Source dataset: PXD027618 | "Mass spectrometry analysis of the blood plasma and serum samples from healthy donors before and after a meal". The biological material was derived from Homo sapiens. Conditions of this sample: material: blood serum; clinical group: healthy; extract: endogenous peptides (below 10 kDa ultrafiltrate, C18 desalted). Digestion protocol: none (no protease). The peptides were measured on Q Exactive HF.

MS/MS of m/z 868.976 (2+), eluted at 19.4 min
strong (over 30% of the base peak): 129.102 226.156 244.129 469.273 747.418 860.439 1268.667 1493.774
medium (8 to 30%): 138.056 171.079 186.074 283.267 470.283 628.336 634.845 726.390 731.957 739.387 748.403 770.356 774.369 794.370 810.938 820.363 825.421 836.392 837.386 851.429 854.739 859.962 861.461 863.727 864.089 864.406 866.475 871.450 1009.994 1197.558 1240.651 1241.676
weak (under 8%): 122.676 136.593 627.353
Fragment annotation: y2 = 244.129, y4 = 469.273, y6 = 627.353, y8 = 871.450, y12 = 1240.651, b9 = 866.475, b13 = 1268.667, b13^2 = 634.845, b15^2 = 747.418, p-H2O^2 = 859.962
Call: SGPVRSGPKPFSAPKPQ (90%)
Modified residues: none; Chemical formula: C78H125N23O22; Calculated monoisotopic mass: 1735.9370 Da; Matched intensity: 43%; Source protein: Adenylyl cyclase-associated protein 1 (CAP1, Q01518); Organism: Homo sapiens; Stretches of unproven order: S1-R5, S6-K9, P10-F11, S12-A13, P14-K15, P16-Q17